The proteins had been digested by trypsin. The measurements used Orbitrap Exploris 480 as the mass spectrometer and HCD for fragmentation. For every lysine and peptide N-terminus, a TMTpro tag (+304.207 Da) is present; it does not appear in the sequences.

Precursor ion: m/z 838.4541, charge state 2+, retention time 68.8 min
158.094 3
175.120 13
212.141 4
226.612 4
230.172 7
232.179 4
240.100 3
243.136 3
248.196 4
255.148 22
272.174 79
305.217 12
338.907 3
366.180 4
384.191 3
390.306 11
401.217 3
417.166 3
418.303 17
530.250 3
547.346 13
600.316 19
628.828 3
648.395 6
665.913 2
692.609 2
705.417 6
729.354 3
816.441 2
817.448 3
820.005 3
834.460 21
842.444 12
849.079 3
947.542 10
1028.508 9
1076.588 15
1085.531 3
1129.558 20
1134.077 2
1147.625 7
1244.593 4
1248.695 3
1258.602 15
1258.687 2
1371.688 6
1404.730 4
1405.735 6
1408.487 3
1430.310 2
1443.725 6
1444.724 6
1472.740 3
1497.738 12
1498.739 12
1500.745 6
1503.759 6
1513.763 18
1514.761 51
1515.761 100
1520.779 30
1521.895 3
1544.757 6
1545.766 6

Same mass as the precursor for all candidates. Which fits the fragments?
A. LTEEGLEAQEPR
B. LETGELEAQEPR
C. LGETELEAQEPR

Choice B, LETGELEAQEPR.

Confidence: 99%
Peak annotations: y1 at 175.120, y2 at 272.174, y3 at 401.217, y5 at 600.316, y6 at 729.354, y7 at 842.444, y9 at 1028.508, y10 at 1129.558, y11 at 1258.602, b1 at 418.303, b2 at 547.346, b3 at 648.395, b4 at 705.417, b5 at 834.460, b6 at 947.542, b7 at 1076.588, b8 at 1147.625, b10 at 1404.730, y1-NH3 at 158.094, y2-NH3 at 255.148, y3-NH3 at 384.191, a1 at 390.306, EL internal at 243.136, ETGE internal at 417.166, tag ion at 305.217, b10 13C at 1405.735